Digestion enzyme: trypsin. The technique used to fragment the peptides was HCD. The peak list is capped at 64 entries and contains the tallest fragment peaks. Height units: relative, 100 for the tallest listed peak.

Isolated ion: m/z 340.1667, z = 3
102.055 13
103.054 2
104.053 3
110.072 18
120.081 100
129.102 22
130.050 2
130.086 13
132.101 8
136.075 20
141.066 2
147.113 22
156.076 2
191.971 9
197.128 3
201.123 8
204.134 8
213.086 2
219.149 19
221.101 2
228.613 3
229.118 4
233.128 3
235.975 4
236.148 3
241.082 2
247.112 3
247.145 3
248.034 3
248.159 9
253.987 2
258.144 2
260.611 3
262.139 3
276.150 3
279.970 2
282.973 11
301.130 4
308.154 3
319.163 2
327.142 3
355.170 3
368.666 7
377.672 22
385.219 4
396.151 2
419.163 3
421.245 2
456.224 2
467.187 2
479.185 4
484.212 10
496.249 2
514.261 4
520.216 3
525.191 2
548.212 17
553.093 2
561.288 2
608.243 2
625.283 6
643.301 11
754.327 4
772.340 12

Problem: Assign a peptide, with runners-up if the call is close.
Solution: FVEEQ(deam)HTK
Conf.: confident

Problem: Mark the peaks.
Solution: [(102.055, "Imm-E"), (110.072, "Imm-H"), (120.081, "Imm-F"), (129.102, "y1-H2O"), (130.086, "y1-NH3"), (147.113, "y1"), (201.123, "int VE-CO"), (219.149, "a2"), (229.118, "int VE"), (247.145, "b2"), (248.159, "y2"), (377.672, "y6-H2O 2+"), (385.219, "y3"), (396.151, "int EQ(deam)H"), (496.249, "y4-H2O"), (514.261, "y4"), (525.191, "int EEQ(deam)H"), (625.283, "y5-H2O"), (643.301, "y5"), (754.327, "y6-H2O"), (772.340, "y6")]